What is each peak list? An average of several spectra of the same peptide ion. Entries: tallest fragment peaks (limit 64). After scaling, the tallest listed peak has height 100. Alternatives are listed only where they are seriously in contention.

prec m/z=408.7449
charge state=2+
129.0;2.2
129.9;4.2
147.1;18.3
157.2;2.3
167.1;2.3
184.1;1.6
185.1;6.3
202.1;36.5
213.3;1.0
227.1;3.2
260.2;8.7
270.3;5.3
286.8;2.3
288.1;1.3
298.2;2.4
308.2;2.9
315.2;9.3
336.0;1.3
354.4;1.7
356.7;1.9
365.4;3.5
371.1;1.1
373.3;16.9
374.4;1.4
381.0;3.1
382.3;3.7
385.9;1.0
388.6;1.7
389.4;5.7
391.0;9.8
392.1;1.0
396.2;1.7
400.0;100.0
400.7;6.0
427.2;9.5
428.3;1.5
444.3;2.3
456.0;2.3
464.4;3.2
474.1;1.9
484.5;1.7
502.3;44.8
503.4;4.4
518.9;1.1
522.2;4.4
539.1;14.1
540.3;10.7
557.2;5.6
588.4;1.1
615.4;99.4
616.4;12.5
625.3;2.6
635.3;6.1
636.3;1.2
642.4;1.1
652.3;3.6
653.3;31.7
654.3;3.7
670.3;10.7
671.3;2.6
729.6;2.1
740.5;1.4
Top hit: SNIELLK
Certainty: 99%
Modifications: none; Cleavages seen: 6 of 6; Protein: Dolichyl-phosphate-mannose--protein mannosyltransferase 1 (ogm1, O13898); Protein positions: 372-378; Order not fixed by the main ion series: none
Fragment assignments: 129.0: y(1)-H2O+ | 147.1: y(1)+ | 185.1: b(2)-NH3+ | 202.1: b(2)+ | 260.2: y(2)+ | 298.2: b(3)-NH3+ | 308.2: y(5)++ | 315.2: b(3)+ | 365.4: y(6)++ | 373.3: y(3)+ | 374.4: y(3)+ isotope | 400.0: prec-H2O++ | 427.2: b(4)-NH3+ | 428.3: b(4)-NH3+ isotope | 444.3: b(4)+ | 502.3: y(4)+ | 503.4: y(4)+ isotope | 557.2: b(5)+ | 615.4: y(5)+ | 616.4: y(5)+ isotope | 652.3: b(6)-H2O+ | 653.3: b(6)-NH3+ | 654.3: b(6)-NH3+ isotope | 670.3: b(6)+ | 671.3: b(6)+ isotope

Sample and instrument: The sample is from Schizosaccharomyces pombe. Fragmentation technique: CID. Fragment masses are of low resolution, good to about 0.5 m/z.